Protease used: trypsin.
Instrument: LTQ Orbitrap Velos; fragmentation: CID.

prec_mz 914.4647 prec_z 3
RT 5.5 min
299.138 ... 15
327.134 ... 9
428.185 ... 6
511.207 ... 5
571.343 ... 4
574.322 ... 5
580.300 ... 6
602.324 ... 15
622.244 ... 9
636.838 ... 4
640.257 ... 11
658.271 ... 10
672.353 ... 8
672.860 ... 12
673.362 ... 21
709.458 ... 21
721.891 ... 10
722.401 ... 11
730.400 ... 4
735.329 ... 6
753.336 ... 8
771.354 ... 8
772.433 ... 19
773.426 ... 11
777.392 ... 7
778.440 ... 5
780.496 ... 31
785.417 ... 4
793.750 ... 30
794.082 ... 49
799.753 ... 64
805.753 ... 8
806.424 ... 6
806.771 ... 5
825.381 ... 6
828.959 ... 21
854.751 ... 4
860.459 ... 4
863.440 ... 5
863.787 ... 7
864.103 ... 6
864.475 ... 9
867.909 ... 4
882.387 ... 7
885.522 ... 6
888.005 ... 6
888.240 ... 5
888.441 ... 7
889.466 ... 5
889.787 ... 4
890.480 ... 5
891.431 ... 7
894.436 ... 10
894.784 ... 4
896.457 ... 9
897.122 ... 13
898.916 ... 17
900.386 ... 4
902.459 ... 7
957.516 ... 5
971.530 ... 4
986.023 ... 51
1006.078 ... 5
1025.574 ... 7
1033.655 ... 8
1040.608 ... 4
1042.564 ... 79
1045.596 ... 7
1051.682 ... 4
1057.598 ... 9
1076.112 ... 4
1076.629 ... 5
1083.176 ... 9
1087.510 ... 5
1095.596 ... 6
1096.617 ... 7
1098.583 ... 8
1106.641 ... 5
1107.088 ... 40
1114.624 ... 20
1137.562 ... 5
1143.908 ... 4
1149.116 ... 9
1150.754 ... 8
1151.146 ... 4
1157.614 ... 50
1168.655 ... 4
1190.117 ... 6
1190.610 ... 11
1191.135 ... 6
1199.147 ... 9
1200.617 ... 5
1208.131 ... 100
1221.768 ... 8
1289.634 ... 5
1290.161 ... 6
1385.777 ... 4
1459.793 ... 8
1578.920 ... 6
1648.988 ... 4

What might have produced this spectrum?
YYTTELENATIVAIRDWMPN(deam)VLK
Certainty: 95%

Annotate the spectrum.
  299.138 a2
  327.134 b2
  428.185 b3
  571.343 y5
  580.300 y9^2
  636.838 y10^2
  640.257 b5-H2O
  658.271 b5
  672.353 y11^2
  672.860 y11^2 13C
  721.891 y12^2
  753.336 b6-H2O
  771.354 b6
  778.440 y13^2
  805.753 y21^3
  828.959 y14^2
  864.475 y15^2
  882.387 b7-H2O
  900.386 b7
  986.023 y17^2
  1042.564 y18^2
  1098.583 y19-NH3^2
  1107.088 y19^2
  1149.116 y20-NH3^2
  1157.614 y20^2
  1199.147 y21-H2O^2
  1208.131 y21^2
  1289.634 b22-NH3^2